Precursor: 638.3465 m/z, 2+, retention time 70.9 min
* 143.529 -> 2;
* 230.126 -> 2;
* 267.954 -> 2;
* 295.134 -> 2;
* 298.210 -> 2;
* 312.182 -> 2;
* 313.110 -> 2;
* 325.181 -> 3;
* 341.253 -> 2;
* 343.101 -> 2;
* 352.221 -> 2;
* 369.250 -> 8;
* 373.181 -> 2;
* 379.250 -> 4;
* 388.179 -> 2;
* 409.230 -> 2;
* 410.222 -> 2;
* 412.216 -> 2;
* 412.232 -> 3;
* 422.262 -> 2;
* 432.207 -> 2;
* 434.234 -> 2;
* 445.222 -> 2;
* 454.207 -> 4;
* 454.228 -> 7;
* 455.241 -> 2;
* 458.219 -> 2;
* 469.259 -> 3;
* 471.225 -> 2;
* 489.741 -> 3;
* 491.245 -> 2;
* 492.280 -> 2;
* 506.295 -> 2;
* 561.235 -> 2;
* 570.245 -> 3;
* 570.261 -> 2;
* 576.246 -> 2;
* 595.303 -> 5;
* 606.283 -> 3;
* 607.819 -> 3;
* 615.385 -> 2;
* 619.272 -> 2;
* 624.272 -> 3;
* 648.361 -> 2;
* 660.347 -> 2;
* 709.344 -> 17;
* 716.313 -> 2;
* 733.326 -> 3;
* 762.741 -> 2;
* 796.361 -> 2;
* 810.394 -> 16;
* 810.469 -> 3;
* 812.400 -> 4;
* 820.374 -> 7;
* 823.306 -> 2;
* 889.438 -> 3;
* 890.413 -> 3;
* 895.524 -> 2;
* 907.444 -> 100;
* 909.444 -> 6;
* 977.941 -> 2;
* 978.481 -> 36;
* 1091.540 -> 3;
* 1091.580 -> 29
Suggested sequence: AILAPTNWAYR
Conf.: 99%
Could also be: none
Error: +1.0 ppm
Share of listed intensity explained: 66%
Bond coverage: 6 of 10
Protein match: FAS1 domain-containing protein fsc1 (fsc1, O94439)
Position in protein: 326-336
Protein's organism: Schizosaccharomyces pombe
Precursor neutral mass: 1274.678 Da
Stretches of unproven order: A1-I2, W8-R11
Peak labels: 298.210 b3+, 341.253 a4+, 369.250 b4+, 445.222 y7-H2O++, 454.228 y7++, 489.741 y8++, 595.303 y4+, 709.344 y5+, 810.394 y6+, 889.438 y7-H2O+, 890.413 y7-NH3+, 907.444 y7+, 978.481 y8+, 1091.580 y9+

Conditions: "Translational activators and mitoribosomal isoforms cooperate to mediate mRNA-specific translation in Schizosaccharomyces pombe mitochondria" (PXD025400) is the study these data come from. The origin of the sample is Schizosaccharomyces pombe 927. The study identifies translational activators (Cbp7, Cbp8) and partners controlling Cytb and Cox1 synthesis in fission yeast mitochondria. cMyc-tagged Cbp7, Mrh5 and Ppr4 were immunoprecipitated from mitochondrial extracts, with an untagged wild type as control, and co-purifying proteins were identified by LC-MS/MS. Sample details: material: mitochondria; extract: anti-cMyc immunoprecipitate. Cleavage enzyme: trypsin. Analysis was carried out on timsTOF Pro.